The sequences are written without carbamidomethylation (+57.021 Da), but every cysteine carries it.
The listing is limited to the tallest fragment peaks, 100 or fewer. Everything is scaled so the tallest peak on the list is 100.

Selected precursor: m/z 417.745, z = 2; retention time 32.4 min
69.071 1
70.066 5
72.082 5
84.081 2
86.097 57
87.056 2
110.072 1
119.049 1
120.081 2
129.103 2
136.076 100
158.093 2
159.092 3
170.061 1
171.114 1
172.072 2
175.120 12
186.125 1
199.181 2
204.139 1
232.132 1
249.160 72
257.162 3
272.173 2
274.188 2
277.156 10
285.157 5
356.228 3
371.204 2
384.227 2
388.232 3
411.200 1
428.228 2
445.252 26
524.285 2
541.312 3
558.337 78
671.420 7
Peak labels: {"imm V": 72.08, "imm L/I": 86.10, "imm N": 87.06, "imm Y": 136.08, "y1-NH3": 158.09, "internal LG": 171.11, "internal GN": 172.07, "y1": 175.12, "a2": 249.16, "y2-NH3": 257.16, "y2": 274.19, "b2": 277.16, "internal LGN": 285.16, "y3-NH3": 371.20, "internal LGNV": 384.23, "y3": 388.23, "y4-NH3": 428.23, "y4": 445.25, "y5-NH3": 541.31, "y5": 558.34, "y6": 671.42}
Likeliest peptide: YILGNVR [very high, 99%]
PTMs: none | Calculated mass: 833.4759 Da | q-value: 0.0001 | Source protein: C3H1-type domain-containing protein (FUG_LOCUS356030, A0A4E9E040) | Position in protein: 148-154 | Taxon: Gibberella zeae

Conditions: The biological material was derived from Fusarium graminearum. Proteolysis: trypsin. Run on Q Exactive.